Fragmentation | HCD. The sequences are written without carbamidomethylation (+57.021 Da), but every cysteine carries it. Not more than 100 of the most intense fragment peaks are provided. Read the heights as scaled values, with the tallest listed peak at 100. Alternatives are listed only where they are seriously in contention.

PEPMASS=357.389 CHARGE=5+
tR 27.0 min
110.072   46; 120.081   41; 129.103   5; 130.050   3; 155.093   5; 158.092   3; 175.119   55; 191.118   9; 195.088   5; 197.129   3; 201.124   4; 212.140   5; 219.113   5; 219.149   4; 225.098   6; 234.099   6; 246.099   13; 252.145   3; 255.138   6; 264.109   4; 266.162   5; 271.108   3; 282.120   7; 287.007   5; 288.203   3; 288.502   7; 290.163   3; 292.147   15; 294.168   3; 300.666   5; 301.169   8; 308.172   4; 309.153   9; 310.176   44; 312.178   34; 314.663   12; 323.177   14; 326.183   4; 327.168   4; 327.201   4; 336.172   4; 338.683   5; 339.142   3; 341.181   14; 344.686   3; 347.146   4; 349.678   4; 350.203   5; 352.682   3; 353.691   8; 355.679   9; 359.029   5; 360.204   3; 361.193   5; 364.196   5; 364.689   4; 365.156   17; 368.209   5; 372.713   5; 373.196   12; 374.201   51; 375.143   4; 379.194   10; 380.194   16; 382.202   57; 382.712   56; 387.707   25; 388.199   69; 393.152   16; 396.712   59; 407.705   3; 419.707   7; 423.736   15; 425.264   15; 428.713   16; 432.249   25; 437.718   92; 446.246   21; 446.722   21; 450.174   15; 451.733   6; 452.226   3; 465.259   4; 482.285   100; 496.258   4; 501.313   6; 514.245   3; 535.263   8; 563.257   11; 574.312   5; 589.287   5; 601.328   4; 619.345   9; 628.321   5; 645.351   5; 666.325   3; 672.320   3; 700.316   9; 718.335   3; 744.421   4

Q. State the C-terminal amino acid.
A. R, arginine.

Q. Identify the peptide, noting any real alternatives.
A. HKPPNAFVEGSHGIHR
Confidence in the match: 99%

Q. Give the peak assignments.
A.
110.072	imm H
120.081	imm F
158.092	y1-17
175.119	y1
191.118	internal AF-28
195.088	internal HG
219.113	internal AF
225.098	internal SH
255.138	y7^3+
264.109	internal GSH-18
266.162	b2
282.120	internal GSH
294.168	y2-18
308.172	internal HGI
310.176	y5^2+
312.178	y2
314.663	b6-17^2+
323.177	b6^2+
339.142	internal GSHG
344.686	y6-18^2+
353.691	y6^2+
373.196	y7-18^2+
380.194	y10^3+
382.202	y7^2+
387.707	b7-18^2+
388.199	b7-17^2+
396.712	b7^2+
425.264	y3
437.718	y8-18^2+
446.246	b8^2+
446.722	y8^2+
465.259	y4-17
482.285	y4
496.258	y9^2+
574.312	b5
619.345	y5
628.321	b6-17
645.351	b6

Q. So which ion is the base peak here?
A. m/z 482.285 is y4: the last 4 residues (GIHR), charge 1+.